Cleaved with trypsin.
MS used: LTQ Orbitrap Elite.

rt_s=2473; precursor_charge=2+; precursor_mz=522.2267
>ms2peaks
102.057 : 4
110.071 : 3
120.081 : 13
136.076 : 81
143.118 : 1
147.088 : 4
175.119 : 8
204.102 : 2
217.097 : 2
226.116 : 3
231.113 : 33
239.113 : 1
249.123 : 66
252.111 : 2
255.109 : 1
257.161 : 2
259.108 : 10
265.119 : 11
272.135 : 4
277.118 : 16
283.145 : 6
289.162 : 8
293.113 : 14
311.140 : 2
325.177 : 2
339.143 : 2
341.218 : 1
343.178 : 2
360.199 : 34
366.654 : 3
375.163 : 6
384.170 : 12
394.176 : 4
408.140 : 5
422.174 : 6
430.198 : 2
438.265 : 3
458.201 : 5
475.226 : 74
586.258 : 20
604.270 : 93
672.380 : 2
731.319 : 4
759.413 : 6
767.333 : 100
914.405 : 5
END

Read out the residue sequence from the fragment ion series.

Precursor at m/z 522.2267 and 2+, hence neutral mass 1042.439 Da.

Here is the y series, read from the C-terminus and starting from water plus a proton (19.018):
y1 175.119: +156.101 = R
y2 289.162: +114.043 = N
y3 360.199: +71.037 = A
y4 475.226: +115.027 = D
y5 604.270: +129.044 = E
y6 767.333: +163.063 = Y
y7 914.405: +147.072 = F
Subtracting the last y ion from MH+: 129.04 = E

Matched peptide: EFYEDANR. Calculated mass: 1042.436 Da.

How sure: near certain, 99%
Fragment assignments: Imm-F 120.081, Imm-Y 136.076, y(1) 175.119, a(2) 249.123, b(2)-H2O 259.108, int YE-CO 265.119, y(2)-NH3 272.135, b(2) 277.118, int FY-CO 283.145, y(2) 289.162, int YE 293.113, int FY 311.140, y(3) 360.199, y(6)-H2O(2+) 375.163, y(6)(2+) 384.170, int YED 408.140, b(3)-H2O 422.174, y(4)-NH3 458.201, y(4) 475.226, y(5)-H2O 586.258, y(5) 604.270, y(6) 767.333, y(7) 914.405